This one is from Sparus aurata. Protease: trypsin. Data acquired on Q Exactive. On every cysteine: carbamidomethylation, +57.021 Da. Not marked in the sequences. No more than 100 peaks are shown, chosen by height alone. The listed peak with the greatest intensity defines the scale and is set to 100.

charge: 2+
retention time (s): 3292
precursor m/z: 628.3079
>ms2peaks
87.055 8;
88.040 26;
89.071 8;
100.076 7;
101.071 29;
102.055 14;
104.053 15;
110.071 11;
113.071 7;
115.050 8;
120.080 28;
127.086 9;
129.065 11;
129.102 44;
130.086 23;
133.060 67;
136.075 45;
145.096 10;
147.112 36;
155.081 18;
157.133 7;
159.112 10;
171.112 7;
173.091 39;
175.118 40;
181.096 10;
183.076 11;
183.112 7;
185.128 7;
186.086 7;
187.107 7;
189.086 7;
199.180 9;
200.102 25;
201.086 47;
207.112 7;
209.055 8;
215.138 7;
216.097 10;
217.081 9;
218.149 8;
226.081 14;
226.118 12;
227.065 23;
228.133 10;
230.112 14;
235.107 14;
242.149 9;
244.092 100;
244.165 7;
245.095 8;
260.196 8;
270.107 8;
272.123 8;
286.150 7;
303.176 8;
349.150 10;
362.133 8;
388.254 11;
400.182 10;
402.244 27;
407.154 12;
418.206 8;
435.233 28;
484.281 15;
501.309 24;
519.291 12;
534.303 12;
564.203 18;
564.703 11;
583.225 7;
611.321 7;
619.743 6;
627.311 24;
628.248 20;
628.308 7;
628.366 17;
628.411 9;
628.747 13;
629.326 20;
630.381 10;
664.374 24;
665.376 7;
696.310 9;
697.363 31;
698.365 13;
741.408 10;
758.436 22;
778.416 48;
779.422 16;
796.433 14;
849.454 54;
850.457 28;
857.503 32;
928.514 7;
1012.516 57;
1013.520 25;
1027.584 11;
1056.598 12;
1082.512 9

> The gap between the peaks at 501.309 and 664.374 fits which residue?
That is a gap of 163.065, so it matches tyrosine (Y) (residue mass 163.063).

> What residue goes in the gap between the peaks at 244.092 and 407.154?
Difference 163.062, in line with tyrosine (Y) (residue mass 163.063).

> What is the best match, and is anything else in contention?
DQYANYVVQR (confidence 0.99)

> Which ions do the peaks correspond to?
244.092 -> b2, 1012.516 -> y8, 849.454 -> y7, 778.416 -> y6, 136.075 -> Y immonium, 175.118 -> y1, 101.071 -> Q immonium, 850.457 -> y7 isotope, 402.244 -> y3, 88.040 -> a1, 1013.520 -> y8 isotope, 501.309 -> y4, 664.374 -> y5, 227.065 -> b2-NH3, 779.422 -> y6 isotope, 484.281 -> y4-NH3, 226.081 -> b2-H2O, 407.154 -> b3, 216.097 -> a2, 349.150 -> int. YAN, 303.176 -> y2, 87.055 -> N immonium, 245.095 -> b2 isotope, 628.308 -> p^2+, 286.150 -> y2-NH3, 665.376 -> y5 isotope
Probable co-eluting peptide: AEAQVQELQLK/2 at m/z 628.85, with 147.112 -> y1, 201.086 -> b2, 260.196 -> y2, 272.123 -> b3, 388.254 -> y3, 400.182 -> b4, 627.311 -> b6, 630.381 -> y5, 758.436 -> y6, 857.503 -> y7, 1056.598 -> y9